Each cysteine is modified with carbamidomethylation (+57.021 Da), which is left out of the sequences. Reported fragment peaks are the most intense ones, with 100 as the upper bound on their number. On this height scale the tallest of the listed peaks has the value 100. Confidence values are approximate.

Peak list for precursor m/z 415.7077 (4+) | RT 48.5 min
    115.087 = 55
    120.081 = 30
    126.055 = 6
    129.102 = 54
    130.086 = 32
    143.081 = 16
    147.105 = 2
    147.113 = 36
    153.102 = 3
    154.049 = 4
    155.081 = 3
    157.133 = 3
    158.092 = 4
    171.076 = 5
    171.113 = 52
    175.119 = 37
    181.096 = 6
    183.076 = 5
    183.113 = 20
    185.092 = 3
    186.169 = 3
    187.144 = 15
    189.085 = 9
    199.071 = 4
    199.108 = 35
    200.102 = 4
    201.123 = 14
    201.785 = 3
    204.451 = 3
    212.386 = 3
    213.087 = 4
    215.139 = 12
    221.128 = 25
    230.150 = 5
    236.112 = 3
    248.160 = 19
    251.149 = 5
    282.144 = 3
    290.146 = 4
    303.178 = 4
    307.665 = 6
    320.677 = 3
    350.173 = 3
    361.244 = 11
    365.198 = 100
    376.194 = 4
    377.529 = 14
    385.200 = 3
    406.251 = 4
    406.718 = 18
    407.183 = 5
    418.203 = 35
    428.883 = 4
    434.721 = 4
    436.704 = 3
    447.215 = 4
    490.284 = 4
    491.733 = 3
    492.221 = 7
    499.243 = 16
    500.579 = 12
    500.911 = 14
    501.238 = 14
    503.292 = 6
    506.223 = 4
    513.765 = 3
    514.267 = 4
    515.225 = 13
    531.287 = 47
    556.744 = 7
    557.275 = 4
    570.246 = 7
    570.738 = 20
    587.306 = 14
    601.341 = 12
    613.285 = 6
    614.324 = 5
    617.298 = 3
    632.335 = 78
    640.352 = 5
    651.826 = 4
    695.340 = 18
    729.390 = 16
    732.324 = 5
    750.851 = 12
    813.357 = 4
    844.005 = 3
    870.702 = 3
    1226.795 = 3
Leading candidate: AAQSEFDRQHEITK (high)
PTMs: none | Molecular formula: C70H110N22O25 | Error: +0.3 ppm | Backbone bonds with an ion: 9 of 13 | Precursor neutral mass: 1658.802 Da | Residues the ladder does not order: D7-H10
Assignments:
| m/z | ion |
|---|---|
| 115.087 | a_2 |
| 120.081 | imm(F) |
| 129.102 | y_1-H2O |
| 130.086 | y_1-NH3 |
| 143.081 | b_2 |
| 147.113 | y_1 |
| 230.150 | y_2-H2O |
| 248.160 | y_2 |
| 361.244 | y_3 |
| 490.284 | y_4 |
| 513.765 | y_8^2 |
| 514.267 | y_8^2 M+1 |
| 587.306 | y_9^2 |
| 651.826 | y_10^2 |
| 695.340 | y_11^2 |
| 750.851 | y_12-NH3^2 |
Likely interfering peptide: TPTLQDR (2+), giving y_1 175.119, b_2 199.108, y_2 290.146, y_3 418.203, y_4 531.287, y_5 632.335, y_6 729.390

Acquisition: Sample: Trichoplax sp. H2. Recorded for this sample: material: whole animals. The protease used was trypsin. MS/MS on Q Exactive, fragmentation by HCD.